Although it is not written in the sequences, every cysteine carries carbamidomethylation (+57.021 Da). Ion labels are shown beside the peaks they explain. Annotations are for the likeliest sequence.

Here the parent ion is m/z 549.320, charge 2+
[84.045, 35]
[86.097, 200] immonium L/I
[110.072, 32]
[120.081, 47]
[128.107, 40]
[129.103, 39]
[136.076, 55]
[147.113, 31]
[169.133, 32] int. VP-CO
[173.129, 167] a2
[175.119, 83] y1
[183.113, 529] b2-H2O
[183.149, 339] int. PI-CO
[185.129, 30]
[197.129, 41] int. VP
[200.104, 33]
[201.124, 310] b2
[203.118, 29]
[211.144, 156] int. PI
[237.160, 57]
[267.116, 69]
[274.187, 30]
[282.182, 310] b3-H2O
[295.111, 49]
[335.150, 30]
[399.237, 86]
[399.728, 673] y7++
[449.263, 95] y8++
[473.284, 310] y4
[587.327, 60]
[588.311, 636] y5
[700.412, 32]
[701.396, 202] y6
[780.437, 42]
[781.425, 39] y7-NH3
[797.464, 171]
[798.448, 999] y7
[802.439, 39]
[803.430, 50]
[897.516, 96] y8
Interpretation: VTVPIN(+0.98)ANIR (98%)
Modifications: deamidation on N6
Calculated mass: 1096.6241 Da
Source protein: Inclusion body protein (GPY51_22950, A0A6L9JX69)
Protein positions: 78-87
Species: Photorhabdus laumondii
Measured neutral mass: 1096.625 Da

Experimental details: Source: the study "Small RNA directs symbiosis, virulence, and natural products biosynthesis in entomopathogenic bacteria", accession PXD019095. This sample is of Photorhabdus laumondii origin. Cleavage enzyme: trypsin. What were the spectra measured on? Q Exactive.